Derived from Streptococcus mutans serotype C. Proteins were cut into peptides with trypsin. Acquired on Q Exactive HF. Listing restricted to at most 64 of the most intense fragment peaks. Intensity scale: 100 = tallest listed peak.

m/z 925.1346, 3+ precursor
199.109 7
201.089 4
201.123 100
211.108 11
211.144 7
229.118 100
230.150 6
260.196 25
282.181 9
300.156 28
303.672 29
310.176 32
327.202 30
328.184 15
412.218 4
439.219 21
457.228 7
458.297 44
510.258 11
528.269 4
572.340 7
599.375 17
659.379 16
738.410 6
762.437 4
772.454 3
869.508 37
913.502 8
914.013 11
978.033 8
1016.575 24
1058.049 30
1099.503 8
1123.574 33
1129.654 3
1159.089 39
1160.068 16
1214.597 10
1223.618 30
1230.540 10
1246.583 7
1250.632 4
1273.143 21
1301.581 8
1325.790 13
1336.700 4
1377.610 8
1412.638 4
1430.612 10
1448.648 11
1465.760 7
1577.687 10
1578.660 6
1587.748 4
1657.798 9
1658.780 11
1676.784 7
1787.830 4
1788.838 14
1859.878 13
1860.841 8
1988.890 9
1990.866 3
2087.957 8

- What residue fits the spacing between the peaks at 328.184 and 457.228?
  Difference 129.044, in line with glutamate (E) (residue mass 129.043).

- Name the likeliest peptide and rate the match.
  EVVEAMC[Carbamidomethyl]ENTERPVIFPISNPTKL
Estimated confidence: very strong

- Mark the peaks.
  199.109 is internal-PT, 201.089 is internal-EA, 201.123 is a_2, 211.108 is b_2-H2O, 211.144 is internal-PI, 229.118 is b_2, 230.150 is internal-TK, 260.196 is y_2, 300.156 is internal-VEA, 310.176 is b_3-H2O, 327.202 is internal-PTK, 328.184 is b_3, 412.218 is internal-PISN, 439.219 is b_4-H2O, 457.228 is b_4, 458.297 is y_4, 510.258 is b_5-H2O, 528.269 is b_5, 572.340 is y_5, 659.379 is y_6, 772.454 is y_7, 869.508 is y_8, 913.502 is y_16++, 978.033 is y_17++, 1016.575 is y_9, 1058.049 is y_18++, 1123.574 is y_19++, 1129.654 is y_10, 1159.089 is y_20++, 1214.597 is y_21-H2O++, 1223.618 is y_21++, 1273.143 is y_22++, 1325.790 is y_12, 1430.612 is b_12-H2O

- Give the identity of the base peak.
  Assignment for m/z 229.118: b_2, i.e. the first 2 residues (EV), charge 1+.